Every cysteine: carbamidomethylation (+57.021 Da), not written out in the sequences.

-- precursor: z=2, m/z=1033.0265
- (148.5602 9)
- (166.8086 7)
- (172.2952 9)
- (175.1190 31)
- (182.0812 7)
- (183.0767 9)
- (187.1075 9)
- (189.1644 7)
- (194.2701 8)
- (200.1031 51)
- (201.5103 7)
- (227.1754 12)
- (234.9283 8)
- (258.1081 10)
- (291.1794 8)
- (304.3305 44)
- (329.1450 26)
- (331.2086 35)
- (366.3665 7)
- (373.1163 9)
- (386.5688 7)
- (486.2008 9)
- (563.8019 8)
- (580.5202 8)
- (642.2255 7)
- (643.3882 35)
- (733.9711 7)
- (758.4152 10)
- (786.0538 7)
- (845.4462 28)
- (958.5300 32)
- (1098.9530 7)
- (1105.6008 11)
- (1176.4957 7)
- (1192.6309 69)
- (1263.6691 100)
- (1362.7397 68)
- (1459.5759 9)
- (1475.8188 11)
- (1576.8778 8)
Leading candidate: AQECTIVASFLSDQLAGVR, 99%
Mods: only the fixed ones
Elemental formula: C88H145N25O30S
Monoisotopic mass: 2064.0310 Da
Error: +3.6 ppm
Share of listed intensity explained: 70%
Precursor neutral mass: 2064.038 Da
Residues the ladder does not order: A1-Q2, Q14-A16, G17-V18
Identified fragments: 175.1190 y1, 331.2086 y3, 643.3882 y6, 758.4152 y7, 845.4462 y8, 958.5300 y9, 1105.6008 y10, 1192.6309 y11, 1263.6691 y12, 1362.7397 y13, 1475.8188 y14, 1576.8778 y15, 200.1031 b2, 329.1450 b3, 183.0767 b2-17, 258.1081 int QE

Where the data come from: Enzyme: trypsin. The instrument in this experiment was Q Exactive.